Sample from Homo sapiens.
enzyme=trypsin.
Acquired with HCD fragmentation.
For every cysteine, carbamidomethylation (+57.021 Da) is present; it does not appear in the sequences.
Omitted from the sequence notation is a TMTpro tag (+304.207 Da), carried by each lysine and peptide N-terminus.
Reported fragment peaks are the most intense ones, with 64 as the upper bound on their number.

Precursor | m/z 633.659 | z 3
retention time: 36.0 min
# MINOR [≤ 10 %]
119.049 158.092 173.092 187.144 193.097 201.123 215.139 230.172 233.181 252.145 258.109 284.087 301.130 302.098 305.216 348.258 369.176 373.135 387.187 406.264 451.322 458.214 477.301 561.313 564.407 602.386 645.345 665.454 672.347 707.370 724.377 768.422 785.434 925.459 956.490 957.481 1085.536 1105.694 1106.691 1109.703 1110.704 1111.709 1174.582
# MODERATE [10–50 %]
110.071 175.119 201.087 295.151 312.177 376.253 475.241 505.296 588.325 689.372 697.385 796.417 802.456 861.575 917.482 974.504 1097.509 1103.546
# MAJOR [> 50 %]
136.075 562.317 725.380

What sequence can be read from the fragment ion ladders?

With m/z 633.659 and charge 3+, the precursor has a neutral mass of 1897.955 Da.

y series | from C-terminus | start H2O + H+ (19.018):
y1 175.119: +156.101 = R
y2 312.177: +137.058 = H
y3 475.241: +163.064 = Y
y4 588.325: +113.084 = L/I
y5 689.372: +101.047 = T
y6 802.456: +113.084 = L/I
y7 917.482: +115.026 = D
y8 974.504: +57.022 = G
y9 1103.546: +129.042 = E
y10 1174.582: +71.036 = A
Last y ion to whole peptide (MH+): 724.38 = a gap, not read here

Series: b; read from: N-terminus; start: a proton (1.007):
b1 376.253: +375.246 = A with the terminal +304.21
b2 505.296: +129.043 = E
b3 562.317: +57.021 = G
b4 725.380: +163.063 = Y
b5 796.417: +71.037 = A
b6 925.459: +129.042 = E
b8 1097.509: +172.050 = a gap consistent with D + G

The peptide matched here is AEGYAEGDLTLYHR; its mass is calculated as 1897.949 Da. Telling L from I takes more than these masses.

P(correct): 99%
Peak annotations: 110.071 [immonium H], 136.075 [immonium Y], 158.092 [y1-NH3+], 173.092 [internal AE-CO], 175.119 [y1+], 187.144 [internal LT-CO], 201.087 [internal AE], 215.139 [internal LT], 258.109 [internal AEG], 284.087 [internal EGD-H2O], 295.151 [y2-NH3+], 301.130 [internal YH], 302.098 [internal EGD], 305.216 [tag ion], 312.177 [y2+], 348.258 [a1+], 373.135 [internal AEGD], 376.253 [b1+], 387.187 [internal GDLT], 458.214 [y3-NH3+], 475.241 [y3+], 477.301 [a2+], 505.296 [b2+], 562.317 [b3+], 588.325 [y4+], 672.347 [y5-NH3+], 689.372 [y5+], 697.385 [a4+], 707.370 [b4-H2O+], 725.380 [b4+], 768.422 [a5+], 785.434 [y6-NH3+], 796.417 [b5+], 802.456 [y6+], 917.482 [y7+], 925.459 [b6+], 956.490 [y8-H2O+], 957.481 [y8-NH3+], 974.504 [y8+], 1085.536 [y9-H2O+], 1097.509 [b8+], 1103.546 [y9+], 1174.582 [y10+]